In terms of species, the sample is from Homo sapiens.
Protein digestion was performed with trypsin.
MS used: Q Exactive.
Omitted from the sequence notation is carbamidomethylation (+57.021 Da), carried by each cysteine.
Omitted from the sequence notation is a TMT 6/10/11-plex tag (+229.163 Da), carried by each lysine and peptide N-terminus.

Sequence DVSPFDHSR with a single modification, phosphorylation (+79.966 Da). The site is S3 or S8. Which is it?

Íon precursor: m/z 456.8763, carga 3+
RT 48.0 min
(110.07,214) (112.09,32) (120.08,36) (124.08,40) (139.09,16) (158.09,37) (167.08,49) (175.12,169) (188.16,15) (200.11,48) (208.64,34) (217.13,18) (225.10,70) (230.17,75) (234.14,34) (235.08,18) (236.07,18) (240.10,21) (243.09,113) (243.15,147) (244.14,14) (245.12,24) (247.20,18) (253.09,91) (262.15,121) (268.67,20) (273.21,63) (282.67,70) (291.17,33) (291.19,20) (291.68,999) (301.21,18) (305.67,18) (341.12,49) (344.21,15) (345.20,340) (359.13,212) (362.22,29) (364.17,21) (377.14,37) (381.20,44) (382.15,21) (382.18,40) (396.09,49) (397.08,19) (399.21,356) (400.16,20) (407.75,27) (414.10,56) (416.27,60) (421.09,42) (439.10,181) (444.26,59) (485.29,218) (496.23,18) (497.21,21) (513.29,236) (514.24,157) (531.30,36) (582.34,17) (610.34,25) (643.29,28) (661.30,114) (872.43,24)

Modification site S3, peptide DVS(+79.97)PFDHSR. Agreement with y2 at 262.15, y3 at 399.21 and y4 at 514.24 is found for S3 but not for S8.

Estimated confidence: 99%
Fragment ions: 110.07 imm(H), 112.09 imm(R-NH3), 120.08 imm(F), 158.09 y1-NH3, 175.12 y1, 200.11 y3²⁺, 225.10 internal HS, 230.17 intact tag, 244.14 y2-H2O, 245.12 y2-NH3, 253.09 internal DH, 262.15 y2, 345.20 b1, 381.20 y3-H2O, 382.18 y3-NH3, 399.21 y3, 400.16 internal FDH, 416.27 a2, 444.26 b2, 496.23 y4-H2O, 497.21 y4-NH3, 513.29 b3-H3PO4, 514.24 y4, 610.34 b4-H3PO4, 643.29 y5-H2O, 661.30 y5, 872.43 b6-H3PO4